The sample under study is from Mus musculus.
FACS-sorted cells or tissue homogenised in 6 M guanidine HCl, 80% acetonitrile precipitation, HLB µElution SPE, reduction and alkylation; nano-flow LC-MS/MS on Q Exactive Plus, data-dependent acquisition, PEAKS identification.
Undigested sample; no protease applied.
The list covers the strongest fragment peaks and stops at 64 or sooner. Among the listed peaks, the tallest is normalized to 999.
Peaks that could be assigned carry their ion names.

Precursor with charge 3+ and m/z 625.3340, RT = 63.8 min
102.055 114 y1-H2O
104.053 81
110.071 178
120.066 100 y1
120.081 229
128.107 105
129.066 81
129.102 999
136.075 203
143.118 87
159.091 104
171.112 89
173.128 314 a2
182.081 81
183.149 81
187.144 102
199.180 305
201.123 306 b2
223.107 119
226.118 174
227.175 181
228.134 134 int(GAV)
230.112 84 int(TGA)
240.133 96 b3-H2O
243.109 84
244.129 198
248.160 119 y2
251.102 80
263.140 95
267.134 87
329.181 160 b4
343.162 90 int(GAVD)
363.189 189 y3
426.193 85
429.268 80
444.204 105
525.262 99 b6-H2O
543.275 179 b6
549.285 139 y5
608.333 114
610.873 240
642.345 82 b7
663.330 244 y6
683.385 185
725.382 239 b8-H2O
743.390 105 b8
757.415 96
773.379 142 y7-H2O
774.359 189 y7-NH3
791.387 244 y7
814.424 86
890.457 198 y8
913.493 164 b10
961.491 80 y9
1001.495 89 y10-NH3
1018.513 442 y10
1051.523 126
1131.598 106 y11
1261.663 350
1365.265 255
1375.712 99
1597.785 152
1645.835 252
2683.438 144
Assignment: VTGAVDVTLGAVQNSVDKT
P(correct): 99%
Modified residues: none
Precursor error: +0.5 ppm
Bond coverage: 14 of 18
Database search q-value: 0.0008
Source protein: Perilipin-3 (Plin3, Q9DBG5)
Residues: 151-169
Organism: Mus musculus
Neutral mass: 1872.980 Da
Residues the ladder does not order: V1-T2, G3-A4, V5-D6, S15-V16